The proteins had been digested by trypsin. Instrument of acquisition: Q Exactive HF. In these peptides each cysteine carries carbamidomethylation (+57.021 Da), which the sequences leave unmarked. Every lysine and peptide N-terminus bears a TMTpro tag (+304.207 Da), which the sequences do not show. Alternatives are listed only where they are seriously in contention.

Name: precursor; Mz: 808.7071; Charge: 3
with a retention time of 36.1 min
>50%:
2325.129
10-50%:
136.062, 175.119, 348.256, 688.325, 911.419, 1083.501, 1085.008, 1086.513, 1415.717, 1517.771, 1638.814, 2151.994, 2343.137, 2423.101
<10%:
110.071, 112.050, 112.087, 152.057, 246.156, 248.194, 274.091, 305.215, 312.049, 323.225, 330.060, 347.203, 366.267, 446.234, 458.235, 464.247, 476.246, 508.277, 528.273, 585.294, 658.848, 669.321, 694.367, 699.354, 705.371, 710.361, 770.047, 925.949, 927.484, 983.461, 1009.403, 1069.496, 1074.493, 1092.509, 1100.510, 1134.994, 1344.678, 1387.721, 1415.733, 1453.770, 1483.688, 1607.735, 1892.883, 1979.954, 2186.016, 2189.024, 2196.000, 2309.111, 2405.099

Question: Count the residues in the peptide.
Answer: 22 residues in total.

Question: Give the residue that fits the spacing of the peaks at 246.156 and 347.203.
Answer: The spacing comes out at 101.047. That corresponds to threonine (T), residue mass 101.048.

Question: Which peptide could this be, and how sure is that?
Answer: EERPGAAGGGASAPGS(+79.97)PDETAR (99%)

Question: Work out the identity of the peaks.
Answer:
112.087  imm R-NH3
175.119  y1
246.156  y2
305.215  cleaved tag
347.203  y3
458.235  y4-H2O
464.247  b6-NH3^2+
476.246  y4
508.277  b7^2+
528.273  b8-NH3^2+
585.294  b10-NH3^2+
688.325  y6
699.354  b13-H2O^2+
911.419  y9-H3PO4
925.949  b18-H3PO4^2+
927.484  b6-NH3
1009.403  y9
1069.496  y11-H3PO4
1344.678  b12
1387.721  a13
1415.717  b13
1607.735  y19-H3PO4
1638.814  b16-H3PO4
1892.883  y21-H3PO4

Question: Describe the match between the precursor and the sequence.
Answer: Calculation gives m/z 808.7086, hence an error of -1.8 ppm.

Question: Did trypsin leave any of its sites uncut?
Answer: None present.

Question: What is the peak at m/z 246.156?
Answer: m/z 246.156 is assigned as y2, that is, the last 2 residues (AR), charge 1+.